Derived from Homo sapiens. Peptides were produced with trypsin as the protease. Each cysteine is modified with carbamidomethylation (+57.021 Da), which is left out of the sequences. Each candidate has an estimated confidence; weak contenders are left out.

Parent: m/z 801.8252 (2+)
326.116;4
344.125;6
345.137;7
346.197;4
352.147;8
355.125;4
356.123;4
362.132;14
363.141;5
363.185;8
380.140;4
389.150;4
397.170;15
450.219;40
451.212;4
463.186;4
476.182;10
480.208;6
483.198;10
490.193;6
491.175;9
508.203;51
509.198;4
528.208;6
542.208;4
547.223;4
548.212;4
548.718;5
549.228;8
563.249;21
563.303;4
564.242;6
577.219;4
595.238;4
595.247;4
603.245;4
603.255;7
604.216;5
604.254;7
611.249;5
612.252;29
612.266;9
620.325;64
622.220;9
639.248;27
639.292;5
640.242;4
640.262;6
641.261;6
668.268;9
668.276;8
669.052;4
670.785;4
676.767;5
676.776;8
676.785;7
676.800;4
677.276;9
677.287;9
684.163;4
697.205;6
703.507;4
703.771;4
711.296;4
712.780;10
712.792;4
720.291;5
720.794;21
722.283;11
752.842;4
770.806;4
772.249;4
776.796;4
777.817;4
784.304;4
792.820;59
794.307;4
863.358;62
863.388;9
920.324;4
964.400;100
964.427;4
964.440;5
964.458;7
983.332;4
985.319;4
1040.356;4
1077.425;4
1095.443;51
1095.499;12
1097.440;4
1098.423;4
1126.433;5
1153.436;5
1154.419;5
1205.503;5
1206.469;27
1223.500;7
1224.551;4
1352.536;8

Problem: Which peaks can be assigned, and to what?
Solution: y3 = 363.19, y4 = 450.22, y5 = 563.30, y6 = 620.33, y7 = 863.36, y8 = 964.40, y9 = 1095.44, y10 = 1223.50, y10(2+) = 612.25, y11 = 1352.54, y11(2+) = 676.78, y12(2+) = 720.29, b3 = 380.14, b4 = 508.20, b5 = 639.25, b7 = 983.33, b8 = 1040.36, b9 = 1153.44, y9-H2O = 1077.43, y10-H2O = 1205.50, y10-NH3 = 1206.47, y10-H2O(2+) = 603.25, y11-NH3(2+) = 668.27, y12-H2O(2+) = 711.30, b3-H2O = 362.13, b4-H2O = 490.19, b4-NH3 = 491.18, b5-NH3 = 622.22, b6-H2O = 722.28, a3 = 352.15, a4 = 480.21, a5 = 611.25, precursor-H3PO4(2+) = 752.84, precursor-H2O(2+) = 792.82, internal EQM = 389.15, internal SEQM = 476.18, y11(2+) iso1 = 677.28

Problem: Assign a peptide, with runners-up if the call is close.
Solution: YSEQMTY[+79.9663]GISSEK
Assignment confidence: firm, 99%

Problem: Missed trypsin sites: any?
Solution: Missed cleavages: none.

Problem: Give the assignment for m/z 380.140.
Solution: m/z 380.140, ion b3, the first 3 residues (YSE), charge 1+.

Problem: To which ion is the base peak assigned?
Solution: m/z: 964.400 | Ion: y8 | Description: the last 8 residues (TYGISSEK), charge 1+